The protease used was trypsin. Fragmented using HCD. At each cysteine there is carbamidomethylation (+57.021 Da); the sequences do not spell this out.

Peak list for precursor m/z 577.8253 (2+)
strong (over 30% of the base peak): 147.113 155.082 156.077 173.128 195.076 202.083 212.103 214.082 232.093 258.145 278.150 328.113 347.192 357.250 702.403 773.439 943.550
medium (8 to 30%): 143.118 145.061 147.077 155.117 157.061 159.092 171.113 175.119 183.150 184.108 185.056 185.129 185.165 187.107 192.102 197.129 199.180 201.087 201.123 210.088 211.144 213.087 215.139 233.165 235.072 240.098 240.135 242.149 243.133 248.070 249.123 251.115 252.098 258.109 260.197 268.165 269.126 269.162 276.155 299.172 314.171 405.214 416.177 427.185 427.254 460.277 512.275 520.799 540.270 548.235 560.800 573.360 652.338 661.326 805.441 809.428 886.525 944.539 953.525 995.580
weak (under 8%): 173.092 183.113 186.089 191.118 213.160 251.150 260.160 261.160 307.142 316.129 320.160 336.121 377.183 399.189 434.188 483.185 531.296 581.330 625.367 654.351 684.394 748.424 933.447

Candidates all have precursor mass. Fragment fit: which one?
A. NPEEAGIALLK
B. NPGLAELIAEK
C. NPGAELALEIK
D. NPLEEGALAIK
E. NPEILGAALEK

The answer is NPGLAELIAEK, option B. The number of matched b and y ions is 5 for A, 12 for B, 8 for C, 5 for D and 6 for E.

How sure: confident
Ions assigned: 147.113 -> y1, 276.155 -> y2, 347.192 -> y3, 460.277 -> y4, 573.360 -> y5, 702.403 -> y6, 773.439 -> y7, 886.525 -> y8, 943.550 -> y9, 520.799 -> y10²⁺, 212.103 -> b2, 269.126 -> b3, 258.145 -> y2-H2O, 684.394 -> y6-H2O, 195.076 -> b2-NH3, 251.115 -> b3-H2O, 252.098 -> b3-NH3, 184.108 -> a2, 242.149 -> int. GLA, 268.165 -> int. PGL, 314.171 -> int. LAE, 427.254 -> int. LAEL, 581.330 -> int. PGLAEL